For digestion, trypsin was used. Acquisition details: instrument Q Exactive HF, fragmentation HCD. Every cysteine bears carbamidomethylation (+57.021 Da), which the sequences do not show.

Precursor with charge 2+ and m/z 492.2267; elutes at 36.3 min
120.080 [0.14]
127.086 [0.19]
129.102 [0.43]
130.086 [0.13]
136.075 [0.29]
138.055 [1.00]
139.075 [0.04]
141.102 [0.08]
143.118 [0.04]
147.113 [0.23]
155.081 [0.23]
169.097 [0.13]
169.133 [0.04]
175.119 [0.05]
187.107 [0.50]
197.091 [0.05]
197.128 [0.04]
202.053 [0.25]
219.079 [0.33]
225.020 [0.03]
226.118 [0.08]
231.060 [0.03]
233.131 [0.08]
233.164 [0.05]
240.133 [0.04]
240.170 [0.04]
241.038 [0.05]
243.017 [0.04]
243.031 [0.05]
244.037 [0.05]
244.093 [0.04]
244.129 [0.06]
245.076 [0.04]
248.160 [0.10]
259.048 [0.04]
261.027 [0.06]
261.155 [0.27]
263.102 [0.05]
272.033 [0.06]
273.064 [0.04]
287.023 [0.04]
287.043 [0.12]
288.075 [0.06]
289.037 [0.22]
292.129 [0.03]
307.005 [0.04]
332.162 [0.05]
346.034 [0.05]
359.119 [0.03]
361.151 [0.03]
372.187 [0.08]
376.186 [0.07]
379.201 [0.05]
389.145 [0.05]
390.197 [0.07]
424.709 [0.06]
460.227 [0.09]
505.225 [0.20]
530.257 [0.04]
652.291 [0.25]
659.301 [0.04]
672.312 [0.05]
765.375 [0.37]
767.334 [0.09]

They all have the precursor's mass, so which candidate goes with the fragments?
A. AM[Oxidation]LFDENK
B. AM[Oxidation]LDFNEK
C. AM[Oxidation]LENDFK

Select A (AM[Oxidation]LFDENK).

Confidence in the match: 99%
Fragment annotation: immonium F (120.080); y1-H2O (129.102); y1-NH3 (130.086); y1 (147.113); b2-CH4SO (155.081); b2 (219.079); y2-NH3 (244.129); y2 (261.155); b3 (332.162); int. DEN (359.119); y3-H2O (372.187); int. LFD (376.186); y3 (390.197); parent-CH4SO++ (460.227); y4 (505.225); b5-CH4SO (530.257); y5 (652.291); b6-CH4SO (659.301); y6 (765.375)